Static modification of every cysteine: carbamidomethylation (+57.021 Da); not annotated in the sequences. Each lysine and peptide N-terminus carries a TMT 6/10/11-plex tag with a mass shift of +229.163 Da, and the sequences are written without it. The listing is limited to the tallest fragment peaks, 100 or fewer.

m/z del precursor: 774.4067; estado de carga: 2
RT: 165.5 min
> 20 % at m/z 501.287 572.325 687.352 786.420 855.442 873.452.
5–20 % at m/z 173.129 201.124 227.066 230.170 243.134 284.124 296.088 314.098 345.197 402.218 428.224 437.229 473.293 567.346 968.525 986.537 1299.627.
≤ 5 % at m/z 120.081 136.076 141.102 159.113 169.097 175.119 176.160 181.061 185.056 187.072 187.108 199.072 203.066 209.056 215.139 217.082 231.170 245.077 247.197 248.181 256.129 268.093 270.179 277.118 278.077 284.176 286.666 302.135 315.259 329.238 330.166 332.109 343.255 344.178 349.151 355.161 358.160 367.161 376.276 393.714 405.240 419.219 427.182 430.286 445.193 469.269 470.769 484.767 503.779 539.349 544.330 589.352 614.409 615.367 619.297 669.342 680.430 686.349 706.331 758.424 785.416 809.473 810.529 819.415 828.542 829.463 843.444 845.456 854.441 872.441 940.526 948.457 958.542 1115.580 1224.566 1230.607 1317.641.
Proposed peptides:
1. DGVADVSIEDSVI (confidence 99%)
Mods: only the fixed ones; Theoretical neutral mass: 1546.7929 Da; Bonds covered: 11 of 12; Organism: Homo sapiens; Termini: one end was not made by the enzyme
Matched peaks: 231.170: y2; 345.197: b1; 402.218: b2; 501.287: b3; 572.325: b4; 687.352: b5; 786.420: b6; 873.452: b7; 986.537: b8; 1115.580: b9; 1230.607: b10; 1317.641: b11; 843.444: y8-18; 669.342: b5-18; 855.442: b7-18; 968.525: b8-18; 1299.627: b11-18; 473.293: a3; 544.330: a4; 758.424: a6; 845.456: a7; 958.542: a8; 159.113: int. VS-28; 169.097: int. VS-18; 173.129: int. SI-28; 185.056: int. DS-18; 187.072: int. AD; 187.108: int. VS; 201.124: int. SI; 203.066: int. DS; 215.139: int. IE-28; 217.082: int. ED-28; 227.066: int. ED-18; 243.134: int. IE; 245.077: int. ED; 284.124: int. DVS-18; 302.135: int. DVS; 314.098: int. EDS-18; 330.166: int. SIE; 332.109: int. EDS; 358.160: int. IED; 445.193: int. SIED; 230.170: cleaved tag

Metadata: Origin (species): Homo sapiens. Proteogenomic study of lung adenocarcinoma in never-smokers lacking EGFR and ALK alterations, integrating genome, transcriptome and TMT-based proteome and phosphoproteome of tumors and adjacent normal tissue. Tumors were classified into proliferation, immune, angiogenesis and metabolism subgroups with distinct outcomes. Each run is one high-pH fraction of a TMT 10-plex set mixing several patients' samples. Recorded for this sample: material: lung tissue; clinical group: never-smoker lung adenocarcinoma without EGFR or ALK alteration; extract: tryptic peptides, high-pH reversed-phase fraction, global proteome; fraction: 3. Enzyme: trypsin. Fragmentation by HCD; spectra measured on Q Exactive.